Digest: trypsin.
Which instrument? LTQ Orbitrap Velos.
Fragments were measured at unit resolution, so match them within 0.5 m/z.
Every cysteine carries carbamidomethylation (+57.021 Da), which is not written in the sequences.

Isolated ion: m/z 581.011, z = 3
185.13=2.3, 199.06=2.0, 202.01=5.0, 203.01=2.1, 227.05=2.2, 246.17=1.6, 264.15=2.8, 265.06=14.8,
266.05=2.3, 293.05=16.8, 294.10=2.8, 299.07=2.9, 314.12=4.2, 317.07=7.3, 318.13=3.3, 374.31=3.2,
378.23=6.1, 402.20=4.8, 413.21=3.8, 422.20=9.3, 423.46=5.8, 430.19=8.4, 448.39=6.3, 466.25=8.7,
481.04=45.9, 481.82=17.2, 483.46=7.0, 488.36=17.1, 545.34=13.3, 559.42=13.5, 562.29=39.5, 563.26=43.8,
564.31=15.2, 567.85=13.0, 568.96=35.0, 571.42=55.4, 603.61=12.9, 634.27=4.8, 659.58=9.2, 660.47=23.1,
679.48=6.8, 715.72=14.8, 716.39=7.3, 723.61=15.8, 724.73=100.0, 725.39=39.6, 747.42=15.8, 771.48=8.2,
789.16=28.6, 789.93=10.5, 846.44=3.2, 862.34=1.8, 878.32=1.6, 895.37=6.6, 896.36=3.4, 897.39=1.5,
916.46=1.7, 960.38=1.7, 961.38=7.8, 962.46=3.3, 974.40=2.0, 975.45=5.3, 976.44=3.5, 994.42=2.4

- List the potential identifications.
  1. YEEIVK[+4.0251]EVSTYIK[+4.0251]K[+4.0251]	99%

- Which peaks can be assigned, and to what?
  265.06  a2
293.05  b2
374.31  y6^2
422.20  b3
448.39  b7^2
488.36  y8^2
545.34  y9-H2O^2
559.42  y4
634.27  b5
660.47  y5
724.73  y12^2
747.42  y6
846.44  y7
895.37  b7
896.36  b7+i
994.42  b8

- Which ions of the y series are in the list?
  y4, y5, y6, y7, y8 and y12.